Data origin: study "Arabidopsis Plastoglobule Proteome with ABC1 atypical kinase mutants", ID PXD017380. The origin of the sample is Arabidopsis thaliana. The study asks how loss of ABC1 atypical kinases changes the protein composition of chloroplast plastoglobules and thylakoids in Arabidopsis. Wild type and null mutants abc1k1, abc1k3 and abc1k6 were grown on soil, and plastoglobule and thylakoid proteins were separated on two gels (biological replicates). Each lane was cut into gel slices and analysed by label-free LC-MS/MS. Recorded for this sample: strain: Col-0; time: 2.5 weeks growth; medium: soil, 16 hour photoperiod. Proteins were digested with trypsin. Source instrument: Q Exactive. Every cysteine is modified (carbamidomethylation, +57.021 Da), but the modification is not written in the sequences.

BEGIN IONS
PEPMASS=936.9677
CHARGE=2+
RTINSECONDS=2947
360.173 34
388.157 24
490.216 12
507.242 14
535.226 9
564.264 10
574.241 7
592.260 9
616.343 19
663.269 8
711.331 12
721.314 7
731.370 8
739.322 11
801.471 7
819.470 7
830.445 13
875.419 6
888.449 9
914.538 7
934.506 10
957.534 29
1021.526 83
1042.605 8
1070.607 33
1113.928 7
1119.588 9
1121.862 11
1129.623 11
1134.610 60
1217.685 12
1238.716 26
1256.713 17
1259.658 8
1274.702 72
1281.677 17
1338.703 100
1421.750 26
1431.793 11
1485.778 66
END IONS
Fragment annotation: {"y(7)": 819.470, "y(8) +D": 934.506, "y(9) +S": 1021.526, "y(10) +I": 1134.610, "y(11) +F": 1281.677, "y(12) +G": 1338.703, "y(13) +F": 1485.778, "b(4)": 388.157, "b(5) +F": 535.226, "b(6) +G": 592.260, "b(7) +F": 739.322, "y(9)-CH4SO": 957.534, "y(10)-CH4SO": 1070.607, "y(11)-CH4SO": 1217.685, "y(12)-CH4SO": 1274.702, "b(6)-H2O": 574.241, "b(7)-H2O": 721.314, "a(7)": 711.331}
Proposed sequence: SGGWFGFISDAM[+15.9949]ELVLK (confidence 0.90)
Modified residues: oxidation on M12
Molecular formula: C87H129N19O25S
Theoretical neutral mass: 1871.9128 Da
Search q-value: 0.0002
Order not shown by the fragments: S1-W4, A11-K17